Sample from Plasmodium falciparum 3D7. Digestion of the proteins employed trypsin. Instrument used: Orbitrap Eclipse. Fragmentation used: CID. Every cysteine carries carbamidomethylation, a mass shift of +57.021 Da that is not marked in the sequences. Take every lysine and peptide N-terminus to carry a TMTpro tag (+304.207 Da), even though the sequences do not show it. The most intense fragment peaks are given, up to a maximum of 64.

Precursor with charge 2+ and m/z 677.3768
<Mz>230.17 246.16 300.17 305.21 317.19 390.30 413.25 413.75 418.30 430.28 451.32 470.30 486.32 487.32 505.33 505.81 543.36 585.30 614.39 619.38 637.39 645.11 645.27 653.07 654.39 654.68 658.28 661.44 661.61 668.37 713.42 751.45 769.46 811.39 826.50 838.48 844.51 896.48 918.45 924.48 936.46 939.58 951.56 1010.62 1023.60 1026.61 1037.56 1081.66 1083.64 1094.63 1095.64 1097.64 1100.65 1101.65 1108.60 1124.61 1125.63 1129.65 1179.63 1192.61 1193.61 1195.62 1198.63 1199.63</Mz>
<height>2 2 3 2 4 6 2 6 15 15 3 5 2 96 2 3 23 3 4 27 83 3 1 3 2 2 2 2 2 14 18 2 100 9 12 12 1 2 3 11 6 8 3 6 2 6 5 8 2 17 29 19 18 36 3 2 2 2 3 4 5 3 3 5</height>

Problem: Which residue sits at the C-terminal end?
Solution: Residue: arginine (R).

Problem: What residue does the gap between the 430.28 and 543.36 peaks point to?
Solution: Gap: 113.08 | Match: leucine or isoleucine (L/I) | Residue mass: 113.08

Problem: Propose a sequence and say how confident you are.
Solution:
1) IS(ph)PEILAAR: 0.99

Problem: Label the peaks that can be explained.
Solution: y2 +AR = 246.16 | y3 +A = 317.19 | y4 +L = 430.28 | y5 +I = 543.36 | y7 +PE = 769.46 | y8 +S(ph) = 936.46 | b1 +I = 418.30 | b2 +S(ph) = 585.30 | b4 +PE = 811.39 | b5 +I = 924.48 | b6 +L = 1037.56 | b7 +A = 1108.60 | b8 +A = 1179.63 | y3-17 = 300.17 | y4-17 = 413.25 | y6-18 = 654.39 | y7-18 = 751.45 | y8-98 = 838.48 | y8-18 = 918.45 | b2-98 = 487.32 | b4-98 = 713.42 | b5-98 = 826.50 | b6-98 = 939.58 | b7-98 = 1010.62 | b8-98 = 1081.66 | a1 = 390.30 | a5 = 896.48 | prec-18^2 = 668.37 | cleaved tag = 305.21